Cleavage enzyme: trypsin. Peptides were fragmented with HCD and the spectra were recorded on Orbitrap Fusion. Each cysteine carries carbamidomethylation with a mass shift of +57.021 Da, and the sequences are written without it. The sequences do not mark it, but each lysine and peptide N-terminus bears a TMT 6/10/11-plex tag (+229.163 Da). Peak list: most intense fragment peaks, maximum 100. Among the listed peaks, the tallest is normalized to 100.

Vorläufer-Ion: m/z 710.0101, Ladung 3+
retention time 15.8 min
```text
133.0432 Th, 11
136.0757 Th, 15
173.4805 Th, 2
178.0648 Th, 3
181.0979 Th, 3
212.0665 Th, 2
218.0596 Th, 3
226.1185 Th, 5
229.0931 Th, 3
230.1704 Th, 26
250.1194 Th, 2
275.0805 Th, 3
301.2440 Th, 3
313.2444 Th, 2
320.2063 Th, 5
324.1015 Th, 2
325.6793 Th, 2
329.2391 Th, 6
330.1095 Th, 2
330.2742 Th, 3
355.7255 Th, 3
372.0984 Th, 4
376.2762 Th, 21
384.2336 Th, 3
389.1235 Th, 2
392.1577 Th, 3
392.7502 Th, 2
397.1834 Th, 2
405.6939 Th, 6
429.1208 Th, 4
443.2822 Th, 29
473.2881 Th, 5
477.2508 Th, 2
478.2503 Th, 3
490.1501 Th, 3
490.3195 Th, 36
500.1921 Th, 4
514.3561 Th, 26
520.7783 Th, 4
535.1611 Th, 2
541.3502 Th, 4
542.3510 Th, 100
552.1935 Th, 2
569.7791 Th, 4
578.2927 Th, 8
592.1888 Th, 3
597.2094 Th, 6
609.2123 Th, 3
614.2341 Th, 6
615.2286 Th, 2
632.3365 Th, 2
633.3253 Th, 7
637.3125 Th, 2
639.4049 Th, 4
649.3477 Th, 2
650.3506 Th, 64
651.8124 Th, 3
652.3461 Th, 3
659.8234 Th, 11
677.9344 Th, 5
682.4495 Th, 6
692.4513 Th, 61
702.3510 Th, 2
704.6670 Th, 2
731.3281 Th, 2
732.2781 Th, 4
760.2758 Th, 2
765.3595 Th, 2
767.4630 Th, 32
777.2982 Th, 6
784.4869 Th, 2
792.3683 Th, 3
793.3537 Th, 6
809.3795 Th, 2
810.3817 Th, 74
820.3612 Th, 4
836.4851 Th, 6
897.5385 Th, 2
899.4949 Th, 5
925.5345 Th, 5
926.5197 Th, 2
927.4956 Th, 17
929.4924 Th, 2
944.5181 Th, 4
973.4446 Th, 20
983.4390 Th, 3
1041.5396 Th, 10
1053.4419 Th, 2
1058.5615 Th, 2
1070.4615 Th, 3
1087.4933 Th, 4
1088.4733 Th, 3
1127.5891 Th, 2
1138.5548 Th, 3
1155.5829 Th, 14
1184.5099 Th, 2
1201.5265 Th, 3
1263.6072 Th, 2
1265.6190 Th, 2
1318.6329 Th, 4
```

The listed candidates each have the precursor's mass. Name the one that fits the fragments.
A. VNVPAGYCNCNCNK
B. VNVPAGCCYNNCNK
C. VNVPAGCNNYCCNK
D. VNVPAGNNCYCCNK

Option C. Series b and y, matched ions: 9 for A, 11 for B, 18 for C and 14 for D.

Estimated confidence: 99%
Peak assignments: {"133.0432": "imm(C(cam))", "136.0757": "imm(Y)", "218.0596": "int GC", "226.1185": "int PAG", "229.0931": "int NN", "230.1704": "cleaved tag", "275.0805": "int CN", "301.2440": "a1", "324.1015": "int YC", "325.6793": "y3 2+", "329.2391": "b1", "376.2762": "y1", "389.1235": "int CNN", "392.1577": "int NNY", "397.1834": "y4-NH3 2+", "405.6939": "y4 2+", "443.2822": "b2", "473.2881": "y2-NH3", "490.3195": "y2", "500.1921": "int PAGCN", "514.3561": "a3", "542.3510": "b3", "614.2341": "int PAGCNN", "632.3365": "y3-H2O", "633.3253": "y3-NH3", "639.4049": "b4", "650.3506": "y3", "767.4630": "b6", "792.3683": "y4-H2O", "793.3537": "y4-NH3", "810.3817": "y4", "899.4949": "a7", "927.4956": "b7", "973.4446": "y5", "1041.5396": "b8", "1070.4615": "y6-NH3", "1087.4933": "y6", "1127.5891": "a9", "1138.5548": "b9-NH3", "1155.5829": "b9", "1184.5099": "y7-NH3", "1201.5265": "y7", "1318.6329": "b10"}